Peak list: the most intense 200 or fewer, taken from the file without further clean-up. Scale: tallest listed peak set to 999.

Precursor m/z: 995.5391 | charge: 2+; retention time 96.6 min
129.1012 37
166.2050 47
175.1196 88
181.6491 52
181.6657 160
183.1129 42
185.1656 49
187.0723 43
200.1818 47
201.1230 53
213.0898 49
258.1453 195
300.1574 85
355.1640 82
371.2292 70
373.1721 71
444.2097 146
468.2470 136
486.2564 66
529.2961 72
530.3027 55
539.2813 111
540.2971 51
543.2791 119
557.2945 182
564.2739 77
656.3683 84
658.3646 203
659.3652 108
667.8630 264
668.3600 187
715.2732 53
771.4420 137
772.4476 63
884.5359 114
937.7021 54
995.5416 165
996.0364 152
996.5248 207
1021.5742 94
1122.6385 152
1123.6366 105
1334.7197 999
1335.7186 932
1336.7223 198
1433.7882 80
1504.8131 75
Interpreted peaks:
- y1, 175.1196
- y7, 658.3646
- y8, 771.4420
- y9, 884.5359
- y11, 1122.6385
- y13, 1334.7197
- y13^2+, 667.8630
- y14, 1433.7882
- y15, 1504.8131
- b3, 258.1453
- b4, 371.2292
- b5, 486.2564
- b6, 557.2945
- b7, 656.3683
- b5-H2O, 468.2470
- b6-H2O, 539.2813
- a6, 529.2961
- precursor^2+, 995.5416
- int. DA, 187.0723
- int. LDA, 300.1574
- y7 13C, 659.3652
- y13^2+ 13C, 668.3600
- y8 13C, 772.4476
- precursor^2+ 13C, 996.0364
- y11 13C, 1123.6366
- y13 13C, 1335.7186
- y13 13C2, 1336.7223
Peptide call: SGLLDAVPDTHLLGAGAINR, firm
Elemental formula: C86H144N26O28; Monoisotopic mass: 1989.0643 Da; Precursor mass error: -0.3 ppm; Share of listed intensity explained: 77%; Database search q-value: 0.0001; From protein: ESX-1 secretion system protein EccCb1 (eccCb1, P9WNB1); Position in protein: 411-430; Species: Mycobacterium tuberculosis; Residues the ladder does not order: S1-L3, P8-D9, T10-H11, G14-N19

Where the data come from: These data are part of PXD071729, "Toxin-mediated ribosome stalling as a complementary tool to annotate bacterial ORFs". The sample originates from Mycobacterium tuberculosis H37Rv. Proteins were digested with trypsin. The spectra were recorded on Orbitrap Eclipse.